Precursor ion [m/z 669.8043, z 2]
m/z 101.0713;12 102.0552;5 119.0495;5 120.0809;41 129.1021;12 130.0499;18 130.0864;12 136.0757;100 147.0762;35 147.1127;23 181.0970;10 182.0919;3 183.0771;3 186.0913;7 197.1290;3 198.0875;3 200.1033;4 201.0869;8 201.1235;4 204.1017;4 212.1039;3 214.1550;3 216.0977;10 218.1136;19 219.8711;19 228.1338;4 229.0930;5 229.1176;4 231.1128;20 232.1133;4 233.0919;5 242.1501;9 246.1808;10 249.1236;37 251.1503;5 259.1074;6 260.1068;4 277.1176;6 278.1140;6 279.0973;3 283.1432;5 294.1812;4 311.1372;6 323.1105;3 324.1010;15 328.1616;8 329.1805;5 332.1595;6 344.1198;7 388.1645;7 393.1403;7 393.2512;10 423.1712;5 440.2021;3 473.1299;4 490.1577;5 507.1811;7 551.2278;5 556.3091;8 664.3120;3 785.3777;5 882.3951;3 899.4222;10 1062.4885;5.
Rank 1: EFYNNDYFVK
Confidence: 99%
Formula: C64H83N13O19; Theoretical neutral mass: 1337.5928 Da; Matched intensity: 53%; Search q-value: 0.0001; From protein: F-box protein DAS1 (DAS1, P47005)
Annotation: 102.0552 [a(1)] | 120.0809 [immonium F] | 129.1021 [y(1)-18] | 130.0864 [y(1)-17] | 136.0757 [immonium Y] | 147.1127 [y(1)] | 229.0930 [internal-NN] | 246.1808 [y(2)] | 249.1236 [a(2)] | 259.1074 [b(2)-18] | 277.1176 [b(2)] | 278.1140 [internal-YN] | 279.0973 [internal-DY] | 283.1432 [internal-FY-28] | 311.1372 [internal-FY] | 344.1198 [internal-NND] | 393.1403 [internal-NDY] | 393.2512 [y(3)] | 507.1811 [internal-YNND] | 556.3091 [y(4)] | 785.3777 [y(6)] | 882.3951 [y(7)-17] | 899.4222 [y(7)] | 1062.4885 [y(8)]

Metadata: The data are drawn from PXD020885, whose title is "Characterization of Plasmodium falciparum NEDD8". The sample derives from Saccharomyces cerevisiae. Recorded for this sample: strain: BY4741; material: anti-HA immunoprecipitate of cell lysate; genotype: rub1 deletion expressing HA-tagged P. falciparum NEDD8; treatment: anti-HA immunoprecipitation; medium: YPD; extract: in-gel tryptic digest. Proteolysis was carried out with trypsin. The fragmentation method was HCD, and the measurements were made on Q Exactive HF.